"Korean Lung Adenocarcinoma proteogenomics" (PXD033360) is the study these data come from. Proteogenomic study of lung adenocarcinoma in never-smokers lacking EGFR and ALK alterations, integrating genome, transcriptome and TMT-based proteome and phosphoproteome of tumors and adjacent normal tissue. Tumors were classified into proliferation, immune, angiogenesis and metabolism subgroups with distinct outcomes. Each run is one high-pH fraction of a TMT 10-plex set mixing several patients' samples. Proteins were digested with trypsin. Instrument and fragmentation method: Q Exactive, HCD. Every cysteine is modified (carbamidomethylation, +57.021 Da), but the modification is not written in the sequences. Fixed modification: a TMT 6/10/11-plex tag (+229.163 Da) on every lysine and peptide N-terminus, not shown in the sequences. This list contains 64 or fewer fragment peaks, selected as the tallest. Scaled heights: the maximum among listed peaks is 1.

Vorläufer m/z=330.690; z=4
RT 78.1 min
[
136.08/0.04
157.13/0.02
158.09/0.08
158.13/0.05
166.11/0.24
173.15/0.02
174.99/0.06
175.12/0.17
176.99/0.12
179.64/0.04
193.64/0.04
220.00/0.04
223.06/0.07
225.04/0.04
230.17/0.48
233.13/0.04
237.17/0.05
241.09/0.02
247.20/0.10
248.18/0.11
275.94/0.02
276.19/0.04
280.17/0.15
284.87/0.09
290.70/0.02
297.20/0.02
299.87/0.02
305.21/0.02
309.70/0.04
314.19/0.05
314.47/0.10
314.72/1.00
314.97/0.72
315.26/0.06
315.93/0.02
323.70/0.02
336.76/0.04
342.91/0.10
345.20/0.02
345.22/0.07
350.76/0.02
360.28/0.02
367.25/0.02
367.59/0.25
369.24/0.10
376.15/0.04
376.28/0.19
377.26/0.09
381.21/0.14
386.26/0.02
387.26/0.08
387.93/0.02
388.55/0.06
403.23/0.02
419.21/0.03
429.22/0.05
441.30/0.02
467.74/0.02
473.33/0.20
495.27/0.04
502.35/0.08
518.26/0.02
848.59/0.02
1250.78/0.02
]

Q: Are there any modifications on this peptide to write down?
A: The answer is no.

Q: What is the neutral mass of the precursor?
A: 1318.731 Da [(m/z − 1.00728) × 4].

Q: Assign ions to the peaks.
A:
y1: 175.12
y2++: 166.11
y4++: 280.17
y6++: 419.21
y7++: 467.74
b1++: 193.64
b3++: 323.70
b4++: 381.21
b6++: 495.27
y1-NH3: 158.09
y2-NH3: 314.19
y3-NH3: 429.22
Y immonium: 136.08
whole tag: 230.17

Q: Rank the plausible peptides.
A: RPYDLDRR [firm]